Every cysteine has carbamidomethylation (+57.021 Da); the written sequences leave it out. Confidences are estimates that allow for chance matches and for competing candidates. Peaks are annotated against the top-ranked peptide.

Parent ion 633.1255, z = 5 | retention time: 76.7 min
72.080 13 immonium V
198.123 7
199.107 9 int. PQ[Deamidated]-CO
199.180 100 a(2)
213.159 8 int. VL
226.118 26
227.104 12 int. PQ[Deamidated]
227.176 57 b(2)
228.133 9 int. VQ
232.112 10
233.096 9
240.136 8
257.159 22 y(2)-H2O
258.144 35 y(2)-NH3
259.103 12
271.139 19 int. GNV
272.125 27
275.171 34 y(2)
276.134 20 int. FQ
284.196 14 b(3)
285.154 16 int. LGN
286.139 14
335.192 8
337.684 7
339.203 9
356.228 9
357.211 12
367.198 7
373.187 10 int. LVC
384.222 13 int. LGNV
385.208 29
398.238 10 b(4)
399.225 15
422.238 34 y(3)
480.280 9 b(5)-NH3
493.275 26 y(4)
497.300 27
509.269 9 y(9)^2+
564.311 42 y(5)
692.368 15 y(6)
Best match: LLGNVLVCVLAHHFGHDFN[Deamidated]PQ[Deamidated]VQAAFQK (confidence 35%); else LLGNVLVCVLAHHFGHDFNPQ[Deamidated]VQAAFQK via the M+1 peak (confidence 30%); else LLGNVLVCVLAHHFGHDFN[Deamidated]PQVQAAFQK via the M+1 peak (confidence 15%)
The 1 Da shift has two readings: isotope or deamidation.
Precursor neutral mass: 3160.591 Da

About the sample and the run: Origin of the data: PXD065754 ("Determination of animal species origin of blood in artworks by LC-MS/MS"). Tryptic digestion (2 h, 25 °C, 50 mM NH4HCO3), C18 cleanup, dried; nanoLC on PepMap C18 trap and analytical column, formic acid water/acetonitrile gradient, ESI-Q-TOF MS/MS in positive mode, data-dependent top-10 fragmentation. Sample conditions: extract: tryptic peptide digest. For digestion, trypsin was used. Instrument | timsTOF HT.